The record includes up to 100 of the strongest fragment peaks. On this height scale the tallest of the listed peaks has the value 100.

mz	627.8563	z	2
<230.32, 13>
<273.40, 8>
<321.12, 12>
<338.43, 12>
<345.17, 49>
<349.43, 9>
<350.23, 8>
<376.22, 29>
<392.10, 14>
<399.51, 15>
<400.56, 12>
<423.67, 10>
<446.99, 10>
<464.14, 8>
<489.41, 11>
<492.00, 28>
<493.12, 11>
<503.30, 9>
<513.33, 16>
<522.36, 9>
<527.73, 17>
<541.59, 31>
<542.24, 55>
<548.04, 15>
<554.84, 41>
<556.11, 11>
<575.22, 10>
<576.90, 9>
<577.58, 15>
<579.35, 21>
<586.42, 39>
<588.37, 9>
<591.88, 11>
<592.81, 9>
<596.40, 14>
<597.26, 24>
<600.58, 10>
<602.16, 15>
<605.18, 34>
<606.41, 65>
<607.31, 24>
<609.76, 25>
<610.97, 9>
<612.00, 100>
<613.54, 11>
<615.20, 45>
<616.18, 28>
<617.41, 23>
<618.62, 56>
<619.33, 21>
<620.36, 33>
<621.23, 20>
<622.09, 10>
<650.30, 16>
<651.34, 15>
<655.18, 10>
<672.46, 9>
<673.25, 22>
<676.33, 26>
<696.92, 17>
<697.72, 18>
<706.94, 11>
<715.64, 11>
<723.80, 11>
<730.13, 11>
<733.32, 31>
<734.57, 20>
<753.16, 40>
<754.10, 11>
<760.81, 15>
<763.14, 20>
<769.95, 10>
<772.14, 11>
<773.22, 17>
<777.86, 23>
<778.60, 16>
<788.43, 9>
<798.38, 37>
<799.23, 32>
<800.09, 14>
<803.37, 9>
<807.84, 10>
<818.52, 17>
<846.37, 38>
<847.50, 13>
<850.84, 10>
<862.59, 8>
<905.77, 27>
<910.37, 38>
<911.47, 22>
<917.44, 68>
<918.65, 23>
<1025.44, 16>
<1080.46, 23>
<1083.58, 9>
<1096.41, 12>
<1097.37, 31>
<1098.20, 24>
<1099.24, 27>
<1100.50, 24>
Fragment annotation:
ion	m/z
y5+	579.35
y6+	650.30
y8+	910.37
b1+	345.17
b3+	605.18
b4+	676.33
b5+	733.32
b6+	846.37
b7+	917.44
b8+	1080.46
y3-NH3+	392.10
a2+	464.14
precursor-H2O++	618.62
b6+ isotope	847.50
y8+ isotope	911.47
Proposed peptides: {"(tmt)-DFLAGLAYR": 0.99}
PTMs: a TMT 6/10/11-plex tag on the N-terminus | Monoisotopic mass: 1253.6971 Da | Mass error: +0.7 ppm | Backbone bonds with an ion: 7 of 8 | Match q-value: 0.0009

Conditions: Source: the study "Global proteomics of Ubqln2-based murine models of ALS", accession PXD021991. Species listed for the study: Homo sapiens and Mus musculus. Conditions of this sample: material: hippocampus; tmt channels: Ubqln2 knockout and wild type littermates mixed; method: TMT10-plex SPS-MS3, Orbitrap Fusion; fraction: 6. Digestion: trypsin. Fragmentation used: CID. Low-resolution MS/MS; allow 0.5 m/z on fragment masses.